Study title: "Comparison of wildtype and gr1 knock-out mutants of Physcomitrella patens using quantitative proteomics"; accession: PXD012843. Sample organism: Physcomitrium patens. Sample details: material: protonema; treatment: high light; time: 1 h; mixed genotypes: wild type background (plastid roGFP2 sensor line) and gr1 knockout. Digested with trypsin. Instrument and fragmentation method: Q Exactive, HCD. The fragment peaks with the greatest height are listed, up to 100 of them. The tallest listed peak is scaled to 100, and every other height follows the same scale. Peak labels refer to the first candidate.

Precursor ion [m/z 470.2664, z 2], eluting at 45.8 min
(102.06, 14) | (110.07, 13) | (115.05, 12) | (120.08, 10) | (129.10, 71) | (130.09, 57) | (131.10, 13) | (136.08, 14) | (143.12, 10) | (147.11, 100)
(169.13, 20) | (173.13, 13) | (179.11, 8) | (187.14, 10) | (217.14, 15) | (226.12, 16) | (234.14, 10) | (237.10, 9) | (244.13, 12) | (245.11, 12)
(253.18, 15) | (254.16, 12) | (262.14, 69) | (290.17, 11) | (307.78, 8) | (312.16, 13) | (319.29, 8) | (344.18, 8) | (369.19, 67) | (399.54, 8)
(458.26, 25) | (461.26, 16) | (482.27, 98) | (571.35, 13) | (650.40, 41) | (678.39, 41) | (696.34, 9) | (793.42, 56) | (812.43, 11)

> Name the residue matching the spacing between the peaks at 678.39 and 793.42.
The difference is 115.03, which corresponds to aspartate (D), residue mass 115.03.

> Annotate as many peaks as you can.
147.11 (y1), 262.14 (y2), 458.26 (y4), 571.35 (y5), 254.16 (b2), 369.19 (b3), 482.27 (b4), 290.17 (b5++), 678.39 (b6), 793.42 (b7), 129.10 (y1-H2O), 130.09 (y1-NH3), 244.13 (y2-H2O), 245.11 (y2-NH3), 344.18 (y3-NH3), 650.40 (a6), 461.26 (precursor-H2O++), 312.16 (internal PVD)

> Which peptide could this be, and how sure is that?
{"RPDIPVDK": "99%"}

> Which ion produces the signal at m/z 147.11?
Ion y1 is the peak at m/z 147.11: the last residue (K), charge 1+.

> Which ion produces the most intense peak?
m/z 147.11 = y1; the last residue (K), charge 1+.